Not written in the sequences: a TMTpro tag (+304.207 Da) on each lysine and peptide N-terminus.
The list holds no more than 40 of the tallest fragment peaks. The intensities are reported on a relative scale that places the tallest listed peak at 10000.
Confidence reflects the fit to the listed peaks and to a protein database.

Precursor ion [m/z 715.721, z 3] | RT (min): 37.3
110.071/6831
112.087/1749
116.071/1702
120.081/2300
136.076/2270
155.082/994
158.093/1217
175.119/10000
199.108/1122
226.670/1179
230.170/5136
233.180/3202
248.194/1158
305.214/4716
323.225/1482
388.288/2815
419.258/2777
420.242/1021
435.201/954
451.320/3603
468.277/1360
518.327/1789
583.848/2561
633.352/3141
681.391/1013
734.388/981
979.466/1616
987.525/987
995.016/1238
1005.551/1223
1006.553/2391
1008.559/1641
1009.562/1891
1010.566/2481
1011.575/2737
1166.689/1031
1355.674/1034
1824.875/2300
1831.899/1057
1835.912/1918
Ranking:
1. NVDSSGN[Deamidated]KSVLMER (confidence 98%)
Modifications: deamidation on N7
Elemental formula: C77[13C]14H155N21[15N]4O31S
Calculated mass: 2144.1393 Da
Matched intensity: 36%
Cleavages seen: 7 of 13
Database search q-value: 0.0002
Protein: Scaffold attachment factor B1 (SAFB, Q15424)
Protein's organism: Homo sapiens
Neutral mass: 2144.141 Da
Identified fragments: y1 175.119, y3 435.201, y6 734.388, y7 1166.689, y7 2+ 583.848, b1 419.258, b2 518.327, b3 633.352, b7 979.466, y1-NH3 158.093, imm. R-NH3 112.087, intact tag 305.214

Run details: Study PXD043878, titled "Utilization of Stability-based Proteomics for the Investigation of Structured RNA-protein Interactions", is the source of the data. Organism: Homo sapiens. Sample conditions: strain: LNCaP; material: nuclear lysate. The digest was prepared with trypsin. How were the spectra acquired? On Orbitrap Exploris 480, using HCD.